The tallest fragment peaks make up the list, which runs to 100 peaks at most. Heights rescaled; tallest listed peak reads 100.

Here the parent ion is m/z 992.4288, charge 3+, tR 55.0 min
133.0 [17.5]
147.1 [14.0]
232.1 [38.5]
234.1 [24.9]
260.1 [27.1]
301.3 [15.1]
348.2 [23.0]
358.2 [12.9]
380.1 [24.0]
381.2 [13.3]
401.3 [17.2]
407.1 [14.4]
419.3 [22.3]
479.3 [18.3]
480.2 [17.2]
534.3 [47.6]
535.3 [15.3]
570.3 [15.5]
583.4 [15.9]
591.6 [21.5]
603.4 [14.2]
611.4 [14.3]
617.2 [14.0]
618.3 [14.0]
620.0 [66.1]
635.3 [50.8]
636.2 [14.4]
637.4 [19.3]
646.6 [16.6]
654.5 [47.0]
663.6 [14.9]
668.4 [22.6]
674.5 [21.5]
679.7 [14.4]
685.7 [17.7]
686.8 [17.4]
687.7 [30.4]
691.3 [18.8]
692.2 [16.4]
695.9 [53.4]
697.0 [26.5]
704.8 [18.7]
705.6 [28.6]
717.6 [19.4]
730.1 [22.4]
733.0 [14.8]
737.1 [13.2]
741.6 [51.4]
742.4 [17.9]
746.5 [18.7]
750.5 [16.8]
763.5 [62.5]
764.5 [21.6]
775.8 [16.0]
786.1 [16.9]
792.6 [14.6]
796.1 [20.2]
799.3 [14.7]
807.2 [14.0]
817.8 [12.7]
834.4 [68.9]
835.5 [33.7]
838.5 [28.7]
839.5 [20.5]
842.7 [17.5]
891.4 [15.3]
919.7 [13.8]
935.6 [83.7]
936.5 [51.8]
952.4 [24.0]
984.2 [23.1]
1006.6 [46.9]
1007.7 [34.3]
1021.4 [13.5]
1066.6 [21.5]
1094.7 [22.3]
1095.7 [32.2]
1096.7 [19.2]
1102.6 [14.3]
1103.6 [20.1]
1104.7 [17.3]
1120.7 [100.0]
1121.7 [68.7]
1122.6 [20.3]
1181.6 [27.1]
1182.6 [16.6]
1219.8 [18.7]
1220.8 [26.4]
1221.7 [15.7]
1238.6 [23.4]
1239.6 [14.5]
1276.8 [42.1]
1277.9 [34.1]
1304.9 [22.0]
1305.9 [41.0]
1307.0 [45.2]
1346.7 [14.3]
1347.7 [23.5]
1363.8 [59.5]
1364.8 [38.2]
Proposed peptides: {"C(cam)VFM(ox)HFNNDGC(cam)TLSGVNATAQTDANSK": 0.99}
Mods: carbamidomethylation on C1, oxidation on M4 and carbamidomethylation on C11 | Theoretical neutral mass: 2974.2644 Da | Intensity explained: 54% | Cleavages seen: 20 of 26 | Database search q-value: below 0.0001 | Species: Toxoplasma gondii | Observed mass: 2974.265 Da
Ions assigned: 147.1 y1; 232.1 a2; 234.1 y2; 348.2 y3; 419.3 y4; 534.3 y5; 535.3 y5 13C; 591.6 b9++; 620.0 b10++; 635.3 y6; 636.2 y6 13C; 746.5 y7-NH3; 750.5 b12++; 763.5 y7; 764.5 y7 13C; 807.2 b13++; 834.4 y8; 835.5 y8 13C; 838.5 b6; 935.6 y9; 936.5 y9 13C; 952.4 b7; 1006.6 y10; 1007.7 y10 13C; 1021.4 b18++; 1066.6 b8; 1102.6 y11-H2O; 1103.6 y11-NH3; 1104.7 y11-NH3 13C; 1120.7 y11; 1121.7 y11 13C; 1181.6 b9; 1182.6 b9 13C; 1219.8 y12; 1238.6 b10; 1239.6 b10 13C; 1276.8 y13; 1277.9 y13 13C; 1305.9 b24-H2O++; 1346.7 y14-NH3; 1363.8 y14; 1364.8 y14 13C

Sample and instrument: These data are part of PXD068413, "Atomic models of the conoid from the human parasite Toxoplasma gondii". Biological source: Toxoplasma gondii. For digestion, trypsin was used. Data were collected on Orbitrap Eclipse. Fragments were measured at unit resolution, so match them within 0.5 m/z.